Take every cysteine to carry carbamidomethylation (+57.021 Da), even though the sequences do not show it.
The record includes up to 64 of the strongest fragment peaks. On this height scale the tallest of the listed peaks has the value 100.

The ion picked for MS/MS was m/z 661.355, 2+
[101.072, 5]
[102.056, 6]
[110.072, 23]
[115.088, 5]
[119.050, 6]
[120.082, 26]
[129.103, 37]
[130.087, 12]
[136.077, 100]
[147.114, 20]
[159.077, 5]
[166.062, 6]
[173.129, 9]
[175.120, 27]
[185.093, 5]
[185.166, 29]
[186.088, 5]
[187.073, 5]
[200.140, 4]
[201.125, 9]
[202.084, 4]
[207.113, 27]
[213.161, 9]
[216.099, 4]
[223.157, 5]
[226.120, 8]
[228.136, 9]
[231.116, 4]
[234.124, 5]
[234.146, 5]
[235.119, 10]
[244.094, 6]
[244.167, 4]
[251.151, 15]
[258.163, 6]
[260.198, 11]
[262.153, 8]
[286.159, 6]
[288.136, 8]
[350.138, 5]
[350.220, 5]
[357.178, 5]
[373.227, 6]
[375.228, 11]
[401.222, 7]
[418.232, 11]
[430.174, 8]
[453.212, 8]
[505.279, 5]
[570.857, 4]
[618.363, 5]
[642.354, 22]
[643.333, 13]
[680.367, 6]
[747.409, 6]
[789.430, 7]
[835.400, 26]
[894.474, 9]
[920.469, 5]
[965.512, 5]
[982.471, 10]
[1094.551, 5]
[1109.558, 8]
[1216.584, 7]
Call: LVDNSLYQEIK (90%)
Calculated mass: 1320.6925 Da | Intensity explained: 38% | Source protein: XPG-I domain-containing protein (CAALFM_C403290WA, A0A1D8PLT5) | Protein positions: 878-888 | Measured neutral mass: 1320.695 Da
Peak labels: immonium Y at 136.077, y1-H2O at 129.103, a2 at 185.166, b6 at 642.354, y1 at 147.114, y1-NH3 at 130.087, y2 at 260.198, b2 at 213.161, y9 at 1109.558, immonium E at 102.056, y5 at 680.367, immonium Q at 101.072
Further peaks fit a co-eluting peptide: YADAETNPHFPGIDYDR (3+), giving y1 at 175.120, b3 at 350.138, y3 at 453.212, y7 at 835.400, y8 at 982.471, y10 at 1216.584

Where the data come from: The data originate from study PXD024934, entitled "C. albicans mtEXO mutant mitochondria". Material from Candida albicans was analysed. The study examines how loss of the main mitochondrial RNA-degrading complex (mtEXO) changes the mitochondrial proteome of Candida albicans. Proteins from mitochondria isolated from mutant and control strains were compared by LC-MS/MS. Recorded for this sample: material: isolated mitochondria; extract: FASP trypsin digest. The enzyme used for digestion was trypsin. The measurements used LTQ Orbitrap Elite as the mass spectrometer and HCD for fragmentation.